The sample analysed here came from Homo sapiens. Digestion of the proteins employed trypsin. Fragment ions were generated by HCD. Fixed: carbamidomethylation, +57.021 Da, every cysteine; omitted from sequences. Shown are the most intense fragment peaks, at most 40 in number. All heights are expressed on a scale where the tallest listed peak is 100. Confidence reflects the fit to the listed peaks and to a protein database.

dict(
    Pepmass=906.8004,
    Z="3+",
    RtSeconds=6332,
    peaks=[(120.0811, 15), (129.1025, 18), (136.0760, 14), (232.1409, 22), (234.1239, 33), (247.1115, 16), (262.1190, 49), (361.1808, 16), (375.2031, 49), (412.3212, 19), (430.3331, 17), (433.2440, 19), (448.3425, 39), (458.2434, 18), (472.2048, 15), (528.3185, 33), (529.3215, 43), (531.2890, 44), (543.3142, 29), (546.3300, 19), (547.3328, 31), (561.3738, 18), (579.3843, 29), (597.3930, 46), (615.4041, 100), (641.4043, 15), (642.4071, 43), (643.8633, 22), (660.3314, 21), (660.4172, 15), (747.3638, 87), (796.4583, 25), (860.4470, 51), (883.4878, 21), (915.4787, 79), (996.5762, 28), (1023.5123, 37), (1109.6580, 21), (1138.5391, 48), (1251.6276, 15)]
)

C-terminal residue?
Arginine (R)

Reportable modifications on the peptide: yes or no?
None to report.

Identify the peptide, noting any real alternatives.
  KLTEAPGVSILDQDLDYLSEGLEGR [firm]

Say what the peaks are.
{"136.0760": "Imm-Y", "232.1409": "y2", "361.1808": "y3", "433.2440": "b9-H2O²⁺", "472.2048": "internal LDQD", "531.2890": "y5", "543.3142": "b5", "546.3300": "b11-H2O²⁺", "660.3314": "y6", "747.3638": "y7", "796.4583": "b8", "860.4470": "y8", "883.4878": "b9", "996.5762": "b10", "1023.5123": "y9", "1109.6580": "b11", "1138.5391": "y10", "1251.6276": "y11"}

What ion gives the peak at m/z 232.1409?
The signal at m/z 232.1409 corresponds to y2, namely the last 2 residues (GR), charge 1+.

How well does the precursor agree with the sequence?
Theoretical m/z = 906.7993, thus error = +1.3 ppm.

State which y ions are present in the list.
y2, y3, y5, y6, y7, y8, y9, y10 and y11.